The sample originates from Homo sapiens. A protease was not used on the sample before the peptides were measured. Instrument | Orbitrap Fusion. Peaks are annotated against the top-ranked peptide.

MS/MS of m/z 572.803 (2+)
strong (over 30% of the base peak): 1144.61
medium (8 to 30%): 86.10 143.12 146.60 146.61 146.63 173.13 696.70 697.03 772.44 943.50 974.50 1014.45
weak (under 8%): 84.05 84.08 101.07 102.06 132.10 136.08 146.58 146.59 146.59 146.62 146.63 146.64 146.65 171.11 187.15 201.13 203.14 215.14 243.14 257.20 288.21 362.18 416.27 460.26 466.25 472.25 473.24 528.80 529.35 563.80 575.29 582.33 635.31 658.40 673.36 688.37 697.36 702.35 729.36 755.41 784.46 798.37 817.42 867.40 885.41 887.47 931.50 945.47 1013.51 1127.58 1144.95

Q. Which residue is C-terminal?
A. The residue is leucine or isoleucine (L/I).

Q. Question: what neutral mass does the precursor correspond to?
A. The value is 1143.591 Da, the product of (m/z − 1.00728) and 2.

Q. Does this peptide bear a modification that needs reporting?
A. None to report.

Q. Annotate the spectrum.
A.
- 132.10: y1 +L
- 288.21: y2 +R
- 416.27: y3 +Q
- 529.35: y4 +I
- 658.40: y5 +E
- 772.44: y6 +N
- 887.47: y7 +D
- 974.50: y8 +S
- 171.11: b2 +GL
- 1013.51: b9
- 755.41: y6-NH3
- 143.12: a2
- 563.80: p-H2O²⁺
- 1144.61: p
- 84.05: E-H2O immonium
- 86.10: L/I immonium
- 101.07: Q immonium
- 102.06: E immonium

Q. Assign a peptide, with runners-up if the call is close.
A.
#1 GLSDNEIQRL	0.99

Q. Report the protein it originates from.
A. Protein scribble homolog (SCRIB, Q14160), residues 65 to 74 (not unique: other genes encoding it, 1).

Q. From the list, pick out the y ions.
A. y1, y2, y3, y4, y5, y6, y7 and y8.

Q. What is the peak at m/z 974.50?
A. The peak at m/z 974.50 is the ion y8, which here means the last 8 residues (SDNEIQRL), charge 1+.

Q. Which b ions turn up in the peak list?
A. b2 and b9.